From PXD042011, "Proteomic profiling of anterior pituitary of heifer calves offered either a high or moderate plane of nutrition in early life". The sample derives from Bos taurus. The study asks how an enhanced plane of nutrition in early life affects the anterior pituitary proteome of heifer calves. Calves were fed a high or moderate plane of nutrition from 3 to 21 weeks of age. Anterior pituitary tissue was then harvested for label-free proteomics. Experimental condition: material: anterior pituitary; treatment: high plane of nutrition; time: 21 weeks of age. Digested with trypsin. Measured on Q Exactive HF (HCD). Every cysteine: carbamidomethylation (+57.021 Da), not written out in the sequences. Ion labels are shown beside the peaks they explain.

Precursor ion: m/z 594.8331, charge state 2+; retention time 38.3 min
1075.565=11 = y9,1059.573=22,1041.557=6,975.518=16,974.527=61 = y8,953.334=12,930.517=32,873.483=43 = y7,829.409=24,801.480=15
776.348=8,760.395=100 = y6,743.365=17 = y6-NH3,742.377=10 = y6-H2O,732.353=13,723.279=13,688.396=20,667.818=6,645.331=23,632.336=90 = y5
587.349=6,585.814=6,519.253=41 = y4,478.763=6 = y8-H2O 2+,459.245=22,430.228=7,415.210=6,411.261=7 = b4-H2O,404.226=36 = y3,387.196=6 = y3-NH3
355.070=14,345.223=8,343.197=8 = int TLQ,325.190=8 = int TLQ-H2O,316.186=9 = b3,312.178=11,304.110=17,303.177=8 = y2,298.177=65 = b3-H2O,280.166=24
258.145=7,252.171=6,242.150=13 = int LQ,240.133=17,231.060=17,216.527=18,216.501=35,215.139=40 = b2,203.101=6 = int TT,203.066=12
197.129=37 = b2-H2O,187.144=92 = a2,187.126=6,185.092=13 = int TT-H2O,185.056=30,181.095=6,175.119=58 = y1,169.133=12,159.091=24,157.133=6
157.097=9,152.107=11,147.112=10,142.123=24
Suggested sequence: LTTLQLDTQR (99%)
Mods: none | Chemical formula: C50H89N15O18 | Theoretical neutral mass: 1187.6510 Da | Bond coverage: 9 of 9